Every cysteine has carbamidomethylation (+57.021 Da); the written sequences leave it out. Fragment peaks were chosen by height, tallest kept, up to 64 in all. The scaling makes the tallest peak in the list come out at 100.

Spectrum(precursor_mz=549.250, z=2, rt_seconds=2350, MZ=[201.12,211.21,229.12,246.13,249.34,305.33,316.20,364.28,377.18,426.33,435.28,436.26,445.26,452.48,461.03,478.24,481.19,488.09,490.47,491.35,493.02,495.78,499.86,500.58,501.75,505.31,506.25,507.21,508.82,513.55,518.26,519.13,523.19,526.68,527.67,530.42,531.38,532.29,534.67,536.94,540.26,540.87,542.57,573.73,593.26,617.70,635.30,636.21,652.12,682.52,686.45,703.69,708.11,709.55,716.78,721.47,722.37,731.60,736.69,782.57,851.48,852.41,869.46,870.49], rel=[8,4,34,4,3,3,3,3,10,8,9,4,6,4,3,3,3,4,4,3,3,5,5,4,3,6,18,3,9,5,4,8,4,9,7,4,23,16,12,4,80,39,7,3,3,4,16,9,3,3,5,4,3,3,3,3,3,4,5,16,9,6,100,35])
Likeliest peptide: VESFEEMAR (prob. 99%)
Molecular formula: C46H72N12O17S | Monoisotopic mass: 1096.4859 Da | Share of listed intensity explained: 55% | Backbone bonds with an ion: 6 of 8 | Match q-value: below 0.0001 | Residues the ladder does not order: V1-E2, A8-R9
Peak annotations:
  869.46 y7+
  540.26 precursor-H2O++
  870.49 y7+ iso1
  229.12 b2+
  506.25 y4+
  635.30 y5+
  377.18 y3+
  435.28 y7++ or a4+
  851.48 y7-H2O+
  426.33 y7-H2O++
  201.12 a2+
  445.26 b4-H2O+
  211.21 b2-H2O+
  246.13 y2+
  507.21 y4+ iso1
  316.20 b3+

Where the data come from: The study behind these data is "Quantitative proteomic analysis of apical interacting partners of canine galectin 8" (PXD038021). The material is from Canis lupus familiaris. Conditions of this sample: treatment: GST-galectin 8 pull-down; extract: apical biotinylation and two-step affinity purification. The protein sample was treated with trypsin for digestion. Fragmentation: CID; instrument: LTQ Orbitrap Elite. Low-resolution MS/MS; allow 0.5 m/z on fragment masses.